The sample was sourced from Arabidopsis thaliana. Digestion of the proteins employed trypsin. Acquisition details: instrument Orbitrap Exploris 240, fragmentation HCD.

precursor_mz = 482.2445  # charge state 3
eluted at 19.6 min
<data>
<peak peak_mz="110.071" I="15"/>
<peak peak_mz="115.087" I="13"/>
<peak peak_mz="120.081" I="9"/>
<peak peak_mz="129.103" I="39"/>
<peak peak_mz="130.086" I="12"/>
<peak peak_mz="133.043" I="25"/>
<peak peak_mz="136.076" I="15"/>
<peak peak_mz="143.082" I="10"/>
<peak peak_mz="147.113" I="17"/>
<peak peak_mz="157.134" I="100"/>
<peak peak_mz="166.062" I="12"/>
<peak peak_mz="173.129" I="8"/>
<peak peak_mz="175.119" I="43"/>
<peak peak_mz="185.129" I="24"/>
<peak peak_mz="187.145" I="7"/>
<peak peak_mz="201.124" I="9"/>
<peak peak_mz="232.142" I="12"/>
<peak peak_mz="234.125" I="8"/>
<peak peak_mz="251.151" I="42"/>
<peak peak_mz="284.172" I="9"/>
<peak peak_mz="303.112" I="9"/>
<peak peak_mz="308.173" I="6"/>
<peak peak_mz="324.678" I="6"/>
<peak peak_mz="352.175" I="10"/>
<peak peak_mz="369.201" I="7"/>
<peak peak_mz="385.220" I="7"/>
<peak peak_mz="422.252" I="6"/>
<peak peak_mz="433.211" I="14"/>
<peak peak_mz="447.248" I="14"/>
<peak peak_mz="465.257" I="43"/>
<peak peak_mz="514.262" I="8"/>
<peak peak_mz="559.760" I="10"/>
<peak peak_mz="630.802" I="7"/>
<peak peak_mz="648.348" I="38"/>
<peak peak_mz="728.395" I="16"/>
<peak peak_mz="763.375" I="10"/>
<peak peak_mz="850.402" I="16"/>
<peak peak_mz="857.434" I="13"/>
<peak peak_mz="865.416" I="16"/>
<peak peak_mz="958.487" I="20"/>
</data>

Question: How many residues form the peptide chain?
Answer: Peptide length = 13 residues.

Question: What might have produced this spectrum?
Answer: AIAAC[+57.0215]TETIETHK
Reliability: 99%

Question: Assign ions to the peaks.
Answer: 147.113 = y1 | 284.172 = y2 | 385.220 = y3 | 514.262 = y4 | 728.395 = y6 | 857.434 = y7 | 958.487 = y8 | 559.760 = y9 2+ | 630.802 = y11 2+ | 185.129 = b2 | 129.103 = y1-H2O | 130.086 = y1-NH3 | 157.134 = a2 | 303.112 = internal AAC[+57.0215] | 110.071 = Imm-H | 133.043 = Imm-C(cam)

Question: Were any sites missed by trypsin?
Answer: The peptide contains none.

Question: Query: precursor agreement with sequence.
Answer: Expected m/z 482.2415; deviation +6.1 ppm.